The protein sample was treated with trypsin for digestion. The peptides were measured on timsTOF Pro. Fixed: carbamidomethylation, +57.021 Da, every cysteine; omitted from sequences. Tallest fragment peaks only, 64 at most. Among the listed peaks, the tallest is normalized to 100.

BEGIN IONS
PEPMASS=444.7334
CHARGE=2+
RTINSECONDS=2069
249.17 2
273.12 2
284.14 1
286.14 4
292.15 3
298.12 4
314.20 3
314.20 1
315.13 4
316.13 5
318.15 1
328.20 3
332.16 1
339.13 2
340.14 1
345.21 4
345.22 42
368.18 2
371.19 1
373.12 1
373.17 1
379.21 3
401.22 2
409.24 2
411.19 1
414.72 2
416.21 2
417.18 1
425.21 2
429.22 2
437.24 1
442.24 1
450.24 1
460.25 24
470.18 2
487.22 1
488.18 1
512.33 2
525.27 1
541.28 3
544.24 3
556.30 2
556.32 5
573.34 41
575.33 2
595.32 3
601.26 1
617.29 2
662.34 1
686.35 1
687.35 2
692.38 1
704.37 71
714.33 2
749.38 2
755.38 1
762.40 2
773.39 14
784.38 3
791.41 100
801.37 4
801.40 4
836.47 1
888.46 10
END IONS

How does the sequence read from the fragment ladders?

The precursor ion at m/z 444.7334 carries charge 2+, so its neutral mass is 887.452 Da.

Here is the y series, read from the C-terminus and starting from water plus a proton (19.018):
y? 345.22: +326.20 = a stretch that the mass alone does not identify
y? 460.25: +115.03 = D
y? 573.34: +113.09 = L/I
y? 704.37: +131.03 = M
y? 791.41: +87.04 = S
Intact peptide (MH+) less the final y ion: 97.05 = P

For the b series, read from the N-terminus and start from a proton (1.007):
b? 316.13: +315.12 = a gap consistent with E + W
b? 429.22: +113.09 = L/I
b? 544.24: +115.02 = D
b? 601.26: +57.02 = G
(MH+ - H2O) less the final b ion: 269.19 = a gap consistent with L/I + R

Combined: PSMLDG[269.19]. These steps give only the mass of each gap. Each L may be isoleucine.

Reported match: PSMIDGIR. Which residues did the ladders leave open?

The gap of 269.19 is IR, calculated 269.185.
Its calculated mass is 887.453 Da, and the precursor gives 887.452.

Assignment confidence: 99%
Peak identities:
* 345.22 = y3
* 460.25 = y4
* 573.34 = y5
* 704.37 = y6
* 791.41 = y7
* 316.13 = b3
* 429.22 = b4
* 544.24 = b5
* 601.26 = b6
* 328.20 = y3-NH3
* 442.24 = y4-H2O
* 556.30 = y5-NH3
* 687.35 = y6-NH3
* 773.39 = y7-H2O
* 298.12 = b3-H2O
* 401.22 = a4
* 888.46 = precursor
* 286.14 = int(IDG)
* 332.16 = int(SMI)
* 417.18 = int(MIDG)